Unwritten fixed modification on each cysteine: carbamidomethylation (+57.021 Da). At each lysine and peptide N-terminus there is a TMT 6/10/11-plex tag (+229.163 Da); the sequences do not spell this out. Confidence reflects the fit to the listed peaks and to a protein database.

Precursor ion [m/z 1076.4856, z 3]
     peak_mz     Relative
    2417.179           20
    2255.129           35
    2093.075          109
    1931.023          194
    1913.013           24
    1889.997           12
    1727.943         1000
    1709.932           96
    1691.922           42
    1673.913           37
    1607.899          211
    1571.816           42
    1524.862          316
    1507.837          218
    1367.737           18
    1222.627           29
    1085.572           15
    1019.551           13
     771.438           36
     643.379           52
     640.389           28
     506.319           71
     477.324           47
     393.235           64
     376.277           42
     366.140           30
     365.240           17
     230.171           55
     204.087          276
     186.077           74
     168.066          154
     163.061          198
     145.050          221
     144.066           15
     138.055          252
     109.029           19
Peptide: YIHQN(HexNAc2Hex8)YTK (confidence 90%)
Mods: an N-glycan of composition HexNAc2Hex8 on N5
Chemical formula: C129[13C]8H217N17[15N]2O68
Monoisotopic mass: 3226.4315 Da
Error: +1.1 ppm
Share of listed intensity explained: 71%
Backbone bonds with an ion: 7 of 7
From protein: Procollagen-lysine,2-oxoglutarate 5-dioxygenase 1 (PLOD1, Q02809)
Order not shown by the fragments: none
Annotation: 138.06 HexNAc fragment, 144.07 HexNAc fragment, 168.07 HexNAc-2H2O, 186.08 HexNAc-H2O, 204.09 HexNAc, 230.17 tag ion, 365.24 a1, 366.14 HexHexNAc, 376.28 y1, 393.24 b1, 477.32 y2, 506.32 b2, 640.39 y3, 643.38 b3, 771.44 b4, 1019.55 y6, 1524.86 Y0, 1727.94 Y1, 1931.02 Y2, 2093.08 Y3, 2255.13 Y4, 2417.18 Y5

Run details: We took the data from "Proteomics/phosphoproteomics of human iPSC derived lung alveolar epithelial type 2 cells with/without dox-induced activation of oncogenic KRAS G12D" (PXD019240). The specimen is from Homo sapiens. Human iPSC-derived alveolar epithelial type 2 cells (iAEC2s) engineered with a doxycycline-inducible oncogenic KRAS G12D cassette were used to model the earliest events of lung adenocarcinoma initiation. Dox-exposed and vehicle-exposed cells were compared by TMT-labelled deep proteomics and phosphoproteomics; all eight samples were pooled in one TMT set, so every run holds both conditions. Conditions of this sample: strain: iPSC line with NKX2-1 GFP and SFTPC tdTomato reporters; material: iPSC-derived alveolar epithelial type 2 cells; genotype: doxycycline-inducible KRAS G12D in AAVS1; extract: whole proteome; tmt mix: doxycycline vs vehicle. Protein digestion was performed with trypsin. Tandem mass spectra were obtained on Q Exactive HF-X. Multiply charged fragments may be listed at their singly charged m/z, since the data were charge-deconvoluted.